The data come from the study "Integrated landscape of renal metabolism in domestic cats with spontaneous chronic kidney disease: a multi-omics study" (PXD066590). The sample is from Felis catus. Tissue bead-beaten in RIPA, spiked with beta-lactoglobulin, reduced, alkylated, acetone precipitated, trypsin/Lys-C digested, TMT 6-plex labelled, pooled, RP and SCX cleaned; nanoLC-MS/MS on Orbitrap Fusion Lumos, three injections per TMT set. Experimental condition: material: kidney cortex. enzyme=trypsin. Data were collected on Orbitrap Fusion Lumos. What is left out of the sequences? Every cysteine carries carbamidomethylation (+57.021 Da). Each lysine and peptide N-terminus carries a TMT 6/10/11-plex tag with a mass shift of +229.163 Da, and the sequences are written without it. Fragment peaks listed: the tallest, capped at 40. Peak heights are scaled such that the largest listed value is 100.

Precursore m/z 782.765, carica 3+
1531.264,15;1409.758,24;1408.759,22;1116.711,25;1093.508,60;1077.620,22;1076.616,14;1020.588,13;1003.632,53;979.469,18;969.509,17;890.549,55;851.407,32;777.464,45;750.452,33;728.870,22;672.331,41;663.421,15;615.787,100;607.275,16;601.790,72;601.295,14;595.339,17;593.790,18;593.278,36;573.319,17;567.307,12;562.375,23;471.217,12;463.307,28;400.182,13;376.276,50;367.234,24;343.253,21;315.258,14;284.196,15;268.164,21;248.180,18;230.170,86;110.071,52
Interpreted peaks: [(376.276, "y1"), (463.307, "y2"), (562.375, "y3"), (663.421, "y4"), (777.464, "y5"), (890.549, "y6"), (1003.632, "y7"), (1116.711, "y8"), (573.319, "b4"), (851.407, "b6"), (979.469, "b7"), (1093.508, "b8"), (615.787, "b9^2+"), (672.331, "b10^2+"), (728.870, "b11^2+"), (607.275, "b9-17^2+"), (110.071, "H immonium"), (230.170, "intact tag")]
Peptide call: GGTQYDQNHIILNTVSK 0.99
Modifications: only the fixed ones
Elemental formula: C97[13C]8H170N26[15N]2O32
Share of listed intensity explained: 61%
Cleavages seen: 12 of 16
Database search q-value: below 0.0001
Organism: Felis catus
Measured neutral mass: 2345.273 Da
Order not shown by the fragments: G1-Q4, Y5-D6